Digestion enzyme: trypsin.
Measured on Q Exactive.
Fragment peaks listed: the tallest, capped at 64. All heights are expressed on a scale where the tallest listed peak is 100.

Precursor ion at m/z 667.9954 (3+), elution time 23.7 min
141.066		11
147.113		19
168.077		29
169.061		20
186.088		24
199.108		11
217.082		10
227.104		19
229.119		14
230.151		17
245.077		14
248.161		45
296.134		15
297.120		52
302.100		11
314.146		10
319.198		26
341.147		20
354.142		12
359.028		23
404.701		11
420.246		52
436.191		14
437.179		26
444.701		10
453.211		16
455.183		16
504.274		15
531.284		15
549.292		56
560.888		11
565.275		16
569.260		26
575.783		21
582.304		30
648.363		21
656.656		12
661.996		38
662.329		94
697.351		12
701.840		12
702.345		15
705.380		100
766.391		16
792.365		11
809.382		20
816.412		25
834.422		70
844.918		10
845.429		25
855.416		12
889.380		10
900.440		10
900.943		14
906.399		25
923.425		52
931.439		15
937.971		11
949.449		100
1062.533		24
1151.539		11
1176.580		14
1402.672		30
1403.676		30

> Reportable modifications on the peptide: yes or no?
None.

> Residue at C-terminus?
Lysine, written K.

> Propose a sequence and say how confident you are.
1) QGQGTKPENLDEGVETATK: firm

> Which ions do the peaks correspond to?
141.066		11 [none]
147.113		19 [y1]
168.077		29 [b2-H2O]
169.061		20 [b2-NH3]
186.088		24 [b2]
199.108		11 [internal PE-CO]
217.082		10 [internal DE-CO]
227.104		19 [internal PE]
229.119		14 [internal LD]
230.151		17 [y2-H2O]
245.077		14 [internal DE]
248.161		45 [y2]
296.134		15 [b3-H2O]
297.120		52 [b3-NH3]
302.100		11 [internal DEG]
314.146		10 [b3]
319.198		26 [y3]
341.147		20 [internal PEN]
354.142		12 [b4-NH3]
359.028		23 [none]
404.701		11 [b8-H2O++]
420.246		52 [y4]
436.191		14 [none]
437.179		26 [none]
444.701		10 [none]
453.211		16 [none]
455.183		16 [none]
504.274		15 [none]
531.284		15 [y5-H2O]
549.292		56 [y5]
560.888		11 [none]
565.275		16 [none]
569.260		26 [internal PENLD]
575.783		21 [b11-H2O++]
582.304		30 [b6-H2O]
648.363		21 [y6]
656.656		12 [none]
661.996		38 [precursor-H2O+++]
662.329		94 [none]
697.351		12 [none]
701.840		12 [y13++]
702.345		15 [y13++ M+1]
705.380		100 [y7]
766.391		16 [none]
792.365		11 [none]
809.382		20 [b8-NH3]
816.412		25 [y15++]
834.422		70 [y8]
844.918		10 [y16++]
845.429		25 [none]
855.416		12 [none]
889.380		10 [none]
900.440		10 [y17-NH3++]
900.943		14 [y17-NH3++ M+1]
906.399		25 [none]
923.425		52 [b9-NH3]
931.439		15 [y9-H2O]
937.971		11 [none]
949.449		100 [y9]
1062.533		24 [y10]
1151.539		11 [b11-NH3]
1176.580		14 [y11]
1402.672		30 [y13]
1403.676		30 [y13 M+1]